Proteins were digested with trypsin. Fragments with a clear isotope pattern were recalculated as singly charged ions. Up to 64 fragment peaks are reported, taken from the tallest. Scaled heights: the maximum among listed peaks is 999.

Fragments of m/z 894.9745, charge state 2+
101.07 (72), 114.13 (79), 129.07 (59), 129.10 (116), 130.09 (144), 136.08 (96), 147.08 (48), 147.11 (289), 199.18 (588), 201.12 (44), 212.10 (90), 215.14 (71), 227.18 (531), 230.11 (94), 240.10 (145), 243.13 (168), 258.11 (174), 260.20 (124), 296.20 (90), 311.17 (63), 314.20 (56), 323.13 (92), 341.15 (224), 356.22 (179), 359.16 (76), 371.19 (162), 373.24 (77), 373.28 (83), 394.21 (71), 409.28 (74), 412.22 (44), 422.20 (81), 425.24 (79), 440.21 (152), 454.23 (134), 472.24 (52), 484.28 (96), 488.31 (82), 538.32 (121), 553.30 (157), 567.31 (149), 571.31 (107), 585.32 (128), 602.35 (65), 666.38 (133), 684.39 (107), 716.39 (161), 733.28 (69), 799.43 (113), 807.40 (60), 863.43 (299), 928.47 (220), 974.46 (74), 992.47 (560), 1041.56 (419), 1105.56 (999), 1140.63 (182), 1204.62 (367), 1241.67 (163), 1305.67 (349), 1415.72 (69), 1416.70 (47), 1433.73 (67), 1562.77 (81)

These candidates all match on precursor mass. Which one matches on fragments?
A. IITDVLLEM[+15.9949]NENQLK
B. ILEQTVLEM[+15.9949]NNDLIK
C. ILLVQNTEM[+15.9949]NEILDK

ILEQTVLEM[+15.9949]NNDLIK, listed as B.

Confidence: 99%
Ion assignments:
| m/z | ion |
|---|---|
| 1105.56 | y(9)+ |
| 199.18 | a(2)+ |
| 992.47 | y(8)+ |
| 227.18 | b(2)+ |
| 1041.56 | y(9)-CH4SO+ |
| 1204.62 | y(10)+ |
| 1305.67 | y(11)+ |
| 863.43 | y(7)+ |
| 147.11 | y(1)+ |
| 341.15 | int. EQT-H2O |
| 928.47 | y(8)-CH4SO+ |
| 1140.63 | y(10)-CH4SO+ |
| 356.22 | b(3)+ |
| 258.11 | int. EQ |
| 243.13 | int. LE |
| 1241.67 | y(11)-CH4SO+ |
| 371.19 | int. LEQ |
| 716.39 | y(6)+ |
| 567.31 | b(5)-H2O+ |
| 240.10 | int. EQ-H2O |
| 130.09 | y(1)-NH3+ |
| 666.38 | b(6)-H2O+ |
| 585.32 | b(5)+ |
| 260.20 | y(2)+ |
| 129.10 | y(1)-H2O+ |
| 799.43 | y(7)-CH4SO+ |
| 684.39 | b(6)+ |
| 484.28 | b(4)+ |
| 230.11 | int. QT |
| 212.10 | int. QT-H2O |
| 373.28 | y(3)+ |
| 488.31 | y(4)+ |
| 1562.77 | y(13)+ |
| 359.16 | int. EQT |
| 974.46 | y(8)-H2O+ |
| 101.07 | immonium Q |
| 215.14 | int. LE-CO |
| 1415.72 | y(12)-H2O+ |
| 1433.73 | y(12)+ |
| 602.35 | y(5)+ |
| 472.24 | int. LEQT |
| 1416.70 | y(12)-NH3+ |
| 201.12 | int. TV |